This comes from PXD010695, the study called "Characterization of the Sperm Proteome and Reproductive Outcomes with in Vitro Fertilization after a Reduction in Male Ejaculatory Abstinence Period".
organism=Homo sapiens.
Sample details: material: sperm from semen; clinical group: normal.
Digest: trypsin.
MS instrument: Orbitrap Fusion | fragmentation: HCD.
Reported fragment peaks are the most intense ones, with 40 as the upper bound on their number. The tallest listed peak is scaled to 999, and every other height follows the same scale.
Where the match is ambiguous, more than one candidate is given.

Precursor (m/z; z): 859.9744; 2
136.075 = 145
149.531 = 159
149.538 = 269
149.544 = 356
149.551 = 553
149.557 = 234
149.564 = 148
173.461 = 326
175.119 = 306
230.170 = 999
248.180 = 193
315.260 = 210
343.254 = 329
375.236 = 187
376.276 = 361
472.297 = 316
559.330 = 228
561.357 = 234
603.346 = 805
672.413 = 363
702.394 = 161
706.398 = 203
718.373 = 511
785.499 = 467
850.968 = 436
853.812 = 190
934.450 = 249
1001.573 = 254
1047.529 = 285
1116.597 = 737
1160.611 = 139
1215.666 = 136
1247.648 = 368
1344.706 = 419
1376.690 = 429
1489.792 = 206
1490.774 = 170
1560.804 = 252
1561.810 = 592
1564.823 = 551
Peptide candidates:
#1 (tmt)-LESLLTDDVEISR | near certain
Modifications: a TMT 6/10/11-plex tag on the N-terminus
Precursor error: +2.4 ppm
Explained intensity: 61%
Bond coverage: 10 of 12
Measured neutral mass: 1717.934 Da
Stretches of unproven order: T6-D7, I11-S12
Assignments: 175.12 y1 | 230.17 cleaved tag | 315.26 a1 | 343.25 b1 | 375.24 y3 | 472.30 b2 | 559.33 b3 | 603.35 y5 | 672.41 b4 | 718.37 y6 | 785.50 b5 | 850.97 precursor-H2O(2+) | 934.45 y8 | 1001.57 b7 | 1047.53 y9 | 1116.60 b8 | 1160.61 y10 | 1215.67 b9 | 1247.65 y11 | 1344.71 b10 | 1376.69 y12